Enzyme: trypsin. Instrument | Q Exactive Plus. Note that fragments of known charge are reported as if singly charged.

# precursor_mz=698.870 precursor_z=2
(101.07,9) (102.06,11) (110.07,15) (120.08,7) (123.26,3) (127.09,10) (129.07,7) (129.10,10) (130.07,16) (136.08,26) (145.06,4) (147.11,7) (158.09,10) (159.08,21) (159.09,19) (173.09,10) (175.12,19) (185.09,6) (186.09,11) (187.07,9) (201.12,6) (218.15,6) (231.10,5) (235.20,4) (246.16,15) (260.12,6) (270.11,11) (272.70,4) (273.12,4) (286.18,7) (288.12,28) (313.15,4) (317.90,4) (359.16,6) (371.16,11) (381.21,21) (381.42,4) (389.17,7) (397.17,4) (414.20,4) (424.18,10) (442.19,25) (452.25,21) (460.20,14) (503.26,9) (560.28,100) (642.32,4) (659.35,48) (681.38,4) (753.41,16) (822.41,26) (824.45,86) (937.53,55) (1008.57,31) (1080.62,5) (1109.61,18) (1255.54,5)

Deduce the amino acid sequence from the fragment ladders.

The precursor, m/z 698.870 with charge state 2+, has neutral mass 1395.725 Da.

Stepping through the y ions from the C-terminus, beginning from water plus a proton (19.018):
y1 147.11: +128.09 = K
y2 218.15: +71.04 = A
y3 381.21: +163.06 = Y
y4 452.25: +71.04 = A
y(n) 753.41: +301.16 = a gap, not read here
y(n) 824.45: +71.04 = A
y(n) 937.53: +113.08 = L/I
y(n) 1008.57: +71.04 = A
y(n) 1109.61: +101.04 = T
What is left from the last y ion to MH+: 287.12 = a mass that would fit M + R, or T + W

b fragments, read from the N-terminus, starting with one proton (1.007):
b2 159.08: +158.07 = a mass that would fit A + S, or G + T
b3 288.12: +129.04 = E
b4 389.17: +101.05 = T
b5 460.20: +71.03 = A

That gives (158.07 Da)ETALA(301.16 Da)AYAK; these steps do not settle the rest. L is written for L/I.

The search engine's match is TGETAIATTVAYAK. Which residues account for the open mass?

Gap 158.07 -> TG (158.069)
Gap 301.16 -> TTV (301.164)
Its calculated mass is 1395.725 Da, and the precursor gives 1395.725.

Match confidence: 99%
Peak labels: {"102.06": "imm(E)", "129.10": "y1-H2O", "136.08": "imm(Y)", "147.11": "y1", "159.08": "b2", "173.09": "int. TA", "187.07": "int. GE", "201.12": "y2-NH3", "218.15": "y2", "231.10": "int. ET", "260.12": "a3", "270.11": "b3-H2O", "286.18": "int. TAI", "288.12": "b3", "359.16": "int. GETA", "371.16": "b4-H2O", "381.21": "y3", "389.17": "b4", "442.19": "b5-H2O", "452.25": "y4", "460.20": "b5", "753.41": "y7", "824.45": "y8", "937.53": "y9", "1008.57": "y10", "1109.61": "y11"}